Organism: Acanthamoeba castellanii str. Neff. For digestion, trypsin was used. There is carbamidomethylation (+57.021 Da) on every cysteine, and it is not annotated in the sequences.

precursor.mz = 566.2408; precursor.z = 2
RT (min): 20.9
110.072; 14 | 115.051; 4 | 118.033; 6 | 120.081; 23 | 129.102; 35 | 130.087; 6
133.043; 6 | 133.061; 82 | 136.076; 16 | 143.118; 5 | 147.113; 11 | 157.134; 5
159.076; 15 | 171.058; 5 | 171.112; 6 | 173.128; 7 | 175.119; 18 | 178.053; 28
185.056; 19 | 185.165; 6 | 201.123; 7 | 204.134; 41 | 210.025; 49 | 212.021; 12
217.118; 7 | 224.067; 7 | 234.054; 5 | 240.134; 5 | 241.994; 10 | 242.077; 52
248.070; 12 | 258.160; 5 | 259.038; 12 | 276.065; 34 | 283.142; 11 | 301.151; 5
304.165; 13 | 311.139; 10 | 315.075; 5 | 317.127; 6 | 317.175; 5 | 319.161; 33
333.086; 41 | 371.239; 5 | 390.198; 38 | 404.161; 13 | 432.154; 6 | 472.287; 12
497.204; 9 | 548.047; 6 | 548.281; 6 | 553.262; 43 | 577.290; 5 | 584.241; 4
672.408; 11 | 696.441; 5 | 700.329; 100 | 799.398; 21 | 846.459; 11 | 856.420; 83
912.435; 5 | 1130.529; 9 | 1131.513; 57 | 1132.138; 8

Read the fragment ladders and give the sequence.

Neutral precursor mass: 1130.467 Da, from m/z 566.2408 at charge 2+.

With water plus a proton (19.018) as the starting point, the y ladder from the C-terminus reads:
y1 147.113: +128.095 = K
y2 204.134: +57.021 = G
y3 319.161: +115.027 = D
y4 390.198: +71.037 = A
y5 553.262: +163.064 = Y
y6 700.329: +147.067 = F
y7 799.398: +99.069 = V
y8 856.420: +57.022 = G
Remaining mass between the last y ion and MH+: 275.05 = a gap that could be C(+57.02) + D

Reading the b ions from the N-terminus, with a proton (1.007) as the start:
b2 276.065: +275.058 = a gap that could be C(+57.02) + D
b3 333.086: +57.021 = G
b4 432.154: +99.068 = V

These singly charged ions give only part of the sequence: [275.058]GVFYADGK.

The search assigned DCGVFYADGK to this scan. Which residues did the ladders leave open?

275.058 = DC[Carbamidomethyl] (calculated 275.058)
The whole peptide comes to 1130.470 Da, against 1130.467 measured.

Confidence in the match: 0.99
Peaks accounted for:
ion	m/z
immonium F	120.081
y1-18	129.102
y1-17	130.087
immonium C(cam)	133.043
immonium Y	136.076
y1	147.113
y2	204.134
a2	248.070
b2	276.065
internal FY-28	283.142
y3-18	301.151
internal GVF	304.165
internal FY	311.139
b3-18	315.075
internal CGV	317.127
y3	319.161
b3	333.086
y4	390.198
a4	404.161
b4	432.154
internal FYAD	497.204
y5	553.262
y6	700.329
y7	799.398
y8	856.420